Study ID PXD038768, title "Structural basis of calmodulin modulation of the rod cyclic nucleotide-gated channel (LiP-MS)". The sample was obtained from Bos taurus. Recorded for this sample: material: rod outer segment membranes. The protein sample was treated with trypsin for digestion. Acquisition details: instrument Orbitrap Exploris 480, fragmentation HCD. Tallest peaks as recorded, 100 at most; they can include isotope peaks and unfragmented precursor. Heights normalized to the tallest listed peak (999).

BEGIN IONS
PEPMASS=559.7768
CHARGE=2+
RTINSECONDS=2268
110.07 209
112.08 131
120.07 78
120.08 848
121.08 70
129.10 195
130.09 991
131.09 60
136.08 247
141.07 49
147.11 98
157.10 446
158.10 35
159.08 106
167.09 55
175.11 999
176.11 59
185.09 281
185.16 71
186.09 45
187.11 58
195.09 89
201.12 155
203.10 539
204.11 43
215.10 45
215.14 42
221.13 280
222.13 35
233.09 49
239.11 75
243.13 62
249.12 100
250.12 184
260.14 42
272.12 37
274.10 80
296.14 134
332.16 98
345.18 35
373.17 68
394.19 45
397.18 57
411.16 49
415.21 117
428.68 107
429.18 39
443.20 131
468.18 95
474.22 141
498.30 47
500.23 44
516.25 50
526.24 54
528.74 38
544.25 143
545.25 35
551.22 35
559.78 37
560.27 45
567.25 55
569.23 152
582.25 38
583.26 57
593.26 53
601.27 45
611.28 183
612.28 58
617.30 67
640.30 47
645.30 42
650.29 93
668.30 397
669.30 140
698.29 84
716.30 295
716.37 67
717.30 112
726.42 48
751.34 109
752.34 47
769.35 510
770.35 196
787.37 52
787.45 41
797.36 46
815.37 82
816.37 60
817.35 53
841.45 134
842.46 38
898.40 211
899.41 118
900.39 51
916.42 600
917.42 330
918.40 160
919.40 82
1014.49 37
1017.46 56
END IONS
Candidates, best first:
* NYDVEHTIK (confidence 65%)
Neutral mass: 1117.539 Da
Fragment ions: y1-NH3 at 130.09; immonium Y at 136.08; immonium H at 110.07; y1-H2O at 129.10; a2 at 250.12; y7 at 841.45; y1 at 147.11; y1-NH3 13C at 131.09; y6 at 726.42; y4 at 498.30; precursor++ at 559.78